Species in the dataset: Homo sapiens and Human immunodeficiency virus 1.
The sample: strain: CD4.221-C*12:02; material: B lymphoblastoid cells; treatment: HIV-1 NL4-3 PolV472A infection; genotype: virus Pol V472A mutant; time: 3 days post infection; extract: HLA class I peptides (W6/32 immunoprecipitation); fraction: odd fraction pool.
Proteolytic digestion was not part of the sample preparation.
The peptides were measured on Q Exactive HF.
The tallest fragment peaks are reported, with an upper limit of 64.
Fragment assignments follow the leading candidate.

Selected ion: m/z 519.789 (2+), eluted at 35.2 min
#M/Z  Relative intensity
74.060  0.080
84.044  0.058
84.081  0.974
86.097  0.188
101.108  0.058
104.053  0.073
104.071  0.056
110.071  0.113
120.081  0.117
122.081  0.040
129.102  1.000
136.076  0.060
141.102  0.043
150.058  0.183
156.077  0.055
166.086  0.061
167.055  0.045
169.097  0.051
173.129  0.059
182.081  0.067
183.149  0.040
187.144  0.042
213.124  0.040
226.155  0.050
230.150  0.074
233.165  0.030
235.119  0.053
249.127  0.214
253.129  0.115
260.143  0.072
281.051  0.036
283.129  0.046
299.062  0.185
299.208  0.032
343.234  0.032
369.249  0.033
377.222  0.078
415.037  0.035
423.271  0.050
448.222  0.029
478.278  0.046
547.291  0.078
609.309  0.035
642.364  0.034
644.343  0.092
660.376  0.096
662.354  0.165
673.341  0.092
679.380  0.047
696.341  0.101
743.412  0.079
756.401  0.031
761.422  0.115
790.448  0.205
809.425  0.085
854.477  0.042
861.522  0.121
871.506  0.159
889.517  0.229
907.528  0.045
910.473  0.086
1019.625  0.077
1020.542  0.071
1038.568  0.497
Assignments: 150.058 y1 +M | 249.127 y2 +V | 377.222 y3 +K | 609.309 y5 +TM | 696.341 y6 +S | 809.425 y7 +I | 910.473 y8 +T | 230.150 b2 +KT | 343.234 b3 +I | 662.354 b6 +STM | 790.448 b7 +K | 889.517 b8 +V | 213.124 b2-NH3 | 644.343 b6-H2O | 871.506 b8-H2O | 101.108 a1 | 861.522 a8 | 1038.568 parent | 448.222 internal-STMK | 74.060 immonium T | 84.081 immonium K-NH3 | 86.097 immonium L/I | 104.053 immonium M
Possible peptides:
* KTISTMKVM (0.99)
From protein: Legumain (LGMN, Q99538) | Location: 273-281 | Precursor neutral mass: 1037.563 Da